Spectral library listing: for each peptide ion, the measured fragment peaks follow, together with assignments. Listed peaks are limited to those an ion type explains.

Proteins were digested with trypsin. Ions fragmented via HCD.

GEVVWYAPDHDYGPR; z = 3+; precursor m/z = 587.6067
1190.526 (0.32) = y10, 1027.460 (0.45) = y9, 956.423 (1.00) = y8, 859.369 (0.20) = y7, 744.343 (0.42) = y6, 688.802 (0.11) = y11(2+), 680.293 (0.23) = y11-NH3(2+), 607.284 (0.18) = y5, 595.765 (0.14) = y10(2+), 514.234 (0.59) = y9(2+),
492.257 (0.50) = y4, 478.715 (0.83) = y8(2+), 469.709 (0.07) = y8-H2O(2+), 465.173 (0.08) = int PDHD, 449.218 (0.08) = int VWY, 430.188 (0.10) = y7(2+), 421.185 (0.12) = y7-H2O(2+), 372.675 (0.27) = y6(2+), 350.150 (0.20) = int WY, 329.193 (0.07) = y3,
322.155 (0.40) = int WY-CO, 286.156 (0.21) = int VW, 286.140 (0.60) = b3, 258.161 (0.14) = int VW-CO, 258.145 (0.10) = a3, 253.093 (0.06) = int DH, 235.108 (0.06) = int YA, 213.087 (0.06) = int PD, 207.113 (0.12) = int YA-CO, 199.144 (0.07) = int VV,
187.072 (0.78) = b2, 175.119 (0.10) = y1, 171.150 (0.17) = int VV-CO, 159.092 (0.40) = imm(W), 159.077 (0.39) = a2, 136.076 (0.25) = imm(Y), 110.071 (0.29) = imm(H), 102.055 (0.10) = imm(E)
How sure: 0.99

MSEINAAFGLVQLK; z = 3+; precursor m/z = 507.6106
875.536 (0.04) = y8, 804.498 (0.27) = y7, 717.323 (0.04) = b7, 657.430 (0.45) = y6, 646.287 (0.15) = b6, 629.259 (0.02) = b6-NH3, 628.274 (0.03) = b6-H2O, 600.409 (0.10) = y5, 575.250 (0.11) = b5, 558.225 (0.03) = b5-NH3,
487.324 (0.20) = y4, 461.207 (0.06) = b4, 433.210 (0.03) = a4, 417.250 (0.03) = int FGLV, 402.753 (0.03) = y7(2+), 398.239 (0.06) = int GLVQ, 388.255 (0.11) = y3, 371.229 (0.14) = y3-NH3, 370.246 (0.10) = y3-H2O, 357.176 (0.02) = int EIN,
348.122 (0.11) = b3, 341.218 (0.06) = int LVQ, 339.167 (0.03) = int EIN-H2O, 330.166 (0.04) = int SEI, 330.113 (0.07) = b3-H2O, 318.181 (0.10) = int FGL, 299.172 (0.04) = int INA, 270.181 (0.07) = int GLV, 260.197 (0.09) = y2, 257.124 (0.04) = int NAA,
242.150 (0.03) = int QL, 228.134 (0.18) = int IN, 219.080 (0.04) = b2, 217.082 (0.06) = int SE, 205.097 (0.07) = int FG, 191.085 (0.03) = a2, 186.087 (0.04) = int NA, 177.102 (0.02) = int FG-CO, 171.113 (0.04) = int GL, 147.113 (0.07) = y1,
143.118 (0.06) = int GL-CO, 130.086 (0.04) = y1-NH3, 129.102 (0.06) = y1-H2O, 120.081 (1.00) = imm(F), 104.053 (0.14) = imm(M), 102.055 (0.03) = imm(E), 101.071 (0.03) = imm(Q)
How sure: 0.99

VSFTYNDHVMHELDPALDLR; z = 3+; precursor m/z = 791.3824
1408.725 (0.05) = y12, 1309.657 (0.18) = y11, 1194.524 (0.03) = b10, 1178.619 (0.13) = y10, 1137.036 (0.07) = y19(2+), 1093.523 (0.07) = y18(2+), 1041.558 (0.14) = y9, 1019.987 (0.16) = y17(2+), 969.463 (0.12) = y16(2+), 964.414 (0.06) = b8,
912.516 (0.15) = y8, 887.931 (0.10) = y15(2+), 799.432 (0.12) = y7, 773.398 (0.11) = y13(2+), 684.404 (1.00) = y6, 589.811 (0.04) = y10(2+), 587.352 (0.04) = y5, 530.201 (0.03) = int YNDH, 516.314 (0.03) = y4, 495.220 (0.03) = int HELD,
403.230 (0.04) = y3, 397.208 (0.07) = int LDPA, 367.138 (0.03) = int NDH, 342.706 (0.04) = y6(2+), 336.155 (0.04) = int SFT, 318.145 (0.06) = int SFT-H2O, 316.166 (0.09) = b3-H2O, 288.203 (0.73) = y2, 271.176 (0.03) = y2-NH3, 249.124 (0.04) = int FT,
235.108 (0.06) = int SF, 221.129 (0.06) = int FT-CO, 207.113 (0.17) = int SF-CO, 187.108 (0.14) = b2, 175.119 (0.14) = y1, 169.097 (0.05) = b2-H2O, 159.113 (0.18) = a2, 136.076 (0.12) = imm(Y), 120.081 (0.69) = imm(F), 110.071 (0.24) = imm(H),
104.053 (0.03) = imm(M)
How sure: 0.99

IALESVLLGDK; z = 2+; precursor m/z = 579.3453
1044.592 (0.49) = y10, 973.557 (0.67) = y9, 860.473 (0.55) = y8, 842.461 (0.12) = y8-H2O, 731.430 (0.67) = y7, 644.398 (0.12) = y6, 545.330 (0.28) = y5, 432.246 (0.35) = y4, 429.235 (0.11) = int LESV, 330.166 (0.08) = int LES,
319.161 (0.24) = y3, 316.149 (0.06) = int ESV, 314.171 (0.08) = int ALE, 300.191 (0.10) = int SVL, 298.212 (0.07) = b3, 284.197 (0.05) = int LLG, 262.140 (0.05) = y2, 243.134 (0.23) = int LE, 227.176 (0.08) = int LL, 215.139 (0.22) = int LE-CO,
199.181 (0.06) = int LL-CO, 187.108 (0.12) = int SV, 185.129 (0.92) = b2, 171.113 (0.11) = int LG, 169.097 (0.05) = int SV-H2O, 157.134 (1.00) = a2, 147.113 (0.15) = y1, 143.118 (0.18) = int LG-CO, 130.086 (0.09) = y1-NH3, 129.102 (0.21) = y1-H2O,
102.055 (0.06) = imm(E)
How sure: 0.99

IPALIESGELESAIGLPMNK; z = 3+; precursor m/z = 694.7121
1292.682 (0.04) = b13-H2O, 1221.636 (0.10) = b12-H2O, 1152.616 (0.07) = b11, 1059.550 (0.04) = y10, 1023.573 (0.20) = b10, 930.508 (0.12) = y9, 910.488 (0.66) = b9, 892.478 (0.05) = b9-H2O, 882.497 (0.04) = a9, 843.475 (0.07) = y8,
781.445 (0.08) = b8, 772.439 (0.26) = y7, 724.426 (0.05) = b7, 659.355 (0.56) = y6, 637.392 (0.12) = b6, 602.333 (0.11) = y5, 524.308 (0.09) = int PALIE, 508.349 (0.11) = b5, 489.249 (1.00) = y4, 472.222 (0.11) = y4-NH3,
471.239 (0.06) = y4-H2O, 395.265 (0.16) = b4, 392.196 (0.06) = y3, 367.270 (0.07) = a4, 343.144 (0.12) = int PMN, 282.181 (0.14) = b3, 274.103 (0.05) = int ESG, 268.166 (0.04) = int GLP, 261.156 (0.25) = y2, 244.129 (0.06) = y2-NH3,
243.134 (0.09) = int IE, 229.101 (0.06) = int PM, 215.139 (0.04) = int IE-CO, 211.145 (0.06) = b2, 201.106 (0.06) = int PM-CO, 187.072 (0.04) = int GE, 185.129 (0.05) = int AL, 183.149 (0.06) = a2, 169.097 (0.05) = int PA, 159.077 (0.05) = int SA,
157.134 (0.09) = int AL-CO, 147.113 (0.08) = y1, 131.082 (0.06) = y2(2+), 130.086 (0.04) = y1-NH3, 129.102 (0.10) = y1-H2O, 104.053 (0.04) = imm(M), 102.055 (0.33) = imm(E)
How sure: 0.98